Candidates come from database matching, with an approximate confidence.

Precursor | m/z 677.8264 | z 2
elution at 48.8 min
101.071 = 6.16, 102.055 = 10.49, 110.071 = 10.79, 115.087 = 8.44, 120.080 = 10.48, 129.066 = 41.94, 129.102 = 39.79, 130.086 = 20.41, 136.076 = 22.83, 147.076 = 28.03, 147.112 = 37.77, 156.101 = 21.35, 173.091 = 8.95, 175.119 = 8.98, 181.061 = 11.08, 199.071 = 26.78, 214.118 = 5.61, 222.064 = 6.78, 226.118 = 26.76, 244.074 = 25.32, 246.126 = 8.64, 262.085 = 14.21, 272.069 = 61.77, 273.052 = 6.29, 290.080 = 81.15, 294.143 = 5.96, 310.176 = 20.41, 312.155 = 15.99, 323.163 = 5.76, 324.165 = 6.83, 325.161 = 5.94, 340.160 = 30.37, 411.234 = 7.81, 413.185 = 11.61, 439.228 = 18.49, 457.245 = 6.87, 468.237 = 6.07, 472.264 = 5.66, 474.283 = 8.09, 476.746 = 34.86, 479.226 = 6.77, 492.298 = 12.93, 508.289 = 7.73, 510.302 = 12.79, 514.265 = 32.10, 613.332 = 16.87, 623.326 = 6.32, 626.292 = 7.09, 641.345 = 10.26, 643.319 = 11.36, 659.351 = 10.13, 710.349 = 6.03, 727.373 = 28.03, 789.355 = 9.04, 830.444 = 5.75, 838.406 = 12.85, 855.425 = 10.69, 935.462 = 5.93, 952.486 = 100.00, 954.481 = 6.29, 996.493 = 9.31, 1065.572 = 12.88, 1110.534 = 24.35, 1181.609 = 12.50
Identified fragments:
y1 +K 147.11
y2 +Y 310.18
y3 +F 457.25
y4 +G 514.27
y5 +V 613.33
y6 +N 727.37
y7 +Q 855.43
y8 +P 952.49
y8++ 476.75
y9 +L 1065.57
b2 +EC(+57.02) 290.08
y1-H2O 129.10
y1-NH3 130.09
y6-NH3 710.35
y7-NH3 838.41
y8-NH3 935.46
y8-NH3++ 468.24
b2-H2O 272.07
a1 102.06
a2 262.09
internal NV 214.12
internal PQ 226.12
internal PQN 340.16
internal PQNV 439.23
internal PQNVGF 643.32
Imm-Q 101.07
Imm-F 120.08
Imm-Y 136.08
Best candidate: EC(+57.02)LPQNVGFYK
Estimated confidence: 99%
PTMs: carbamidomethylation on C2; Mass error: -0.4 ppm; From protein: Glucosamine 6-phosphate N-acetyltransferase (GNPNAT1, Q96EK6); Position in protein: 156-166; Taxon: Homo sapiens; Precursor neutral mass: 1353.638 Da; Order taken from the database: E1-C2

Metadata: The sample is from Homo sapiens. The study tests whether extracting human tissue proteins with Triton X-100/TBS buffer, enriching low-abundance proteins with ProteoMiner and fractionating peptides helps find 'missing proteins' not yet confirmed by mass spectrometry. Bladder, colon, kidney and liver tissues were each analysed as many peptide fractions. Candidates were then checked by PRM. Sample conditions: material: liver tissue; method: LC-MS/MS, Q Exactive HF. Tandem mass spectra were obtained by HCD.